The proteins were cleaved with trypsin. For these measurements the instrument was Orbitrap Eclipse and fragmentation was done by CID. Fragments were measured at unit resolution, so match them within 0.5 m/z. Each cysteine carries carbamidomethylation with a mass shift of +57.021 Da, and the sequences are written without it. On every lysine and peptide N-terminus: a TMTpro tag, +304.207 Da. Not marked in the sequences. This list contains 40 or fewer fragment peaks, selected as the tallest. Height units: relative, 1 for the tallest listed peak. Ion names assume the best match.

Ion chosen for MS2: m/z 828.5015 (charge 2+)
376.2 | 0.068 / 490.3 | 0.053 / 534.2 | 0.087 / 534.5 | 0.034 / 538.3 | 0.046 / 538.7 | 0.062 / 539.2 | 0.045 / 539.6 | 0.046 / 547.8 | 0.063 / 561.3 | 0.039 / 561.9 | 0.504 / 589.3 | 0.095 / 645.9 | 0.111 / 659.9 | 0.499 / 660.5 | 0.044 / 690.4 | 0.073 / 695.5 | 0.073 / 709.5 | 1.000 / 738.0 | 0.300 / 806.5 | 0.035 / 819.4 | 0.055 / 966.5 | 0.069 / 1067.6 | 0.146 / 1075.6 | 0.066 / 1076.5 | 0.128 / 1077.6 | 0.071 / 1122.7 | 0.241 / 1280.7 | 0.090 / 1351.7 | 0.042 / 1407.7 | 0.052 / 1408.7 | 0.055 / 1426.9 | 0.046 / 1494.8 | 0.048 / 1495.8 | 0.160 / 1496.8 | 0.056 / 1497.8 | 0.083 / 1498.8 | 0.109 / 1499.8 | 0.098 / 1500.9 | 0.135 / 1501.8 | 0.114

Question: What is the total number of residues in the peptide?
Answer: Number of residues: 10.

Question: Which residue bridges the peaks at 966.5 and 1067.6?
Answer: Gap: 101.1 | Match: threonine (T) | Residue mass: 101.0

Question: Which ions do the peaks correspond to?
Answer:
534.2: y5
966.5: y6 +K
1067.6: y7 +T
534.5: y7^2
1280.7: y9 +NV
376.2: b1 +A
490.3: b2 +N
589.3: b3 +V
690.4: b4 +T
1122.7: b5 +K
561.9: b5^2
659.9: b7^2 +PV
709.5: b8^2 +V
738.0: b9^2 +G
561.3: a3
819.4: precursor-18^2

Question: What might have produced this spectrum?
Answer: ANVTKPVVGY, 99%

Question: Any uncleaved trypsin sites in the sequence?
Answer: No.

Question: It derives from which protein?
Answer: Succinate--CoA ligase [ADP-forming] subunit alpha (sucD, A0A291QEC2), residues 228 to 237.